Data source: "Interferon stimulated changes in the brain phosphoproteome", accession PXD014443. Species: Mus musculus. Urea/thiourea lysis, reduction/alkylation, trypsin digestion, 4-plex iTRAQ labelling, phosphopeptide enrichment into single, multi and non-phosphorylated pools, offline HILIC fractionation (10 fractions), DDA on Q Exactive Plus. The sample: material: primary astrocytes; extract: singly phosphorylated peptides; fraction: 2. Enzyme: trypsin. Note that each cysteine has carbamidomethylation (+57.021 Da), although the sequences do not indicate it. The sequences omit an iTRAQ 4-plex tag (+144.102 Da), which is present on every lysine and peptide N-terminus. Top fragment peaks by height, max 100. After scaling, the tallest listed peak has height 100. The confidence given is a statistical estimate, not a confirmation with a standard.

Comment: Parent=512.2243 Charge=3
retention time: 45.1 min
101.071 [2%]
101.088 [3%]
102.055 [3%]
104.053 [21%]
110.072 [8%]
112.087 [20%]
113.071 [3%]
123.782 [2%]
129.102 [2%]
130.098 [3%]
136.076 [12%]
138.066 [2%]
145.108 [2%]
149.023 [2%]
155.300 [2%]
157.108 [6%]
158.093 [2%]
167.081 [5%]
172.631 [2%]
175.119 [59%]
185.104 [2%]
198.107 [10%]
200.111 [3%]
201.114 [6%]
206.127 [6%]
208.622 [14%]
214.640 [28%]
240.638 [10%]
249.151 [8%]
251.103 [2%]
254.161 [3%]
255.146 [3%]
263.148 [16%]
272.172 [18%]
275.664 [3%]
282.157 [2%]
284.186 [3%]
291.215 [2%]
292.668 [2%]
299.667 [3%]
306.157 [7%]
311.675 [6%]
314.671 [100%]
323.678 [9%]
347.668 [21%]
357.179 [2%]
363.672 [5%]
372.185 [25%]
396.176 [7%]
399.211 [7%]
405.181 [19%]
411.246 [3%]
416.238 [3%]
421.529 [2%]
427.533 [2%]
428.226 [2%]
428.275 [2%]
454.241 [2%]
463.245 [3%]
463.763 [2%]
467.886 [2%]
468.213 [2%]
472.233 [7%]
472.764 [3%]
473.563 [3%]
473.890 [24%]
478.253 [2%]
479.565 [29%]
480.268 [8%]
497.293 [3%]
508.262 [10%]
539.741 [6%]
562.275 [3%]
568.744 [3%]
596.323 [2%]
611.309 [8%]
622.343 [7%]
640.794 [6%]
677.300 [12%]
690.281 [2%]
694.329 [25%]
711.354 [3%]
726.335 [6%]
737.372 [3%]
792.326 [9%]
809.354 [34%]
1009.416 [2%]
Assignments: y1 +R (175.119), y3 +PR (428.275), y3++ (214.640), b2 +RD (416.238), b2++ (208.622), b4 +YD (694.329), b4++ (347.668), b5 +D (809.354), b5++ (405.181), y1-H2O (157.108), y1-NH3 (158.093), y3-NH3 (411.246), y3-NH3++ (206.127), y4-H3PO4 (497.293), y4-H3PO4++ (249.151), y5-H3PO4++ (314.671), y6-H3PO4++ (372.185), y9-H3PO4++ (568.744), b2-NH3 (399.211), b2-NH3++ (200.111), b3-NH3 (562.275), b4-NH3 (677.300), b5-NH3 (792.326), b5-H2O++ (396.176), b7-H3PO4 (1009.416), p-H3PO4+++ (479.565), int(PR) (254.161), immonium M (104.053), immonium R-NH3 (112.087), immonium Y (136.076), tag ion (145.108)
Shortlist: {"RDYDDMS[+79.9663]PRR": "99%"}
Modified residues: phosphorylation on S7
Monoisotopic mass: 1533.6517 Da
Mass error: -0.4 ppm
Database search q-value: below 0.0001
Protein match: Heterogeneous nuclear ribonucleoprotein K (Hnrnpk, P61979)
Protein's organism: Mus musculus
Neutral mass: 1533.651 Da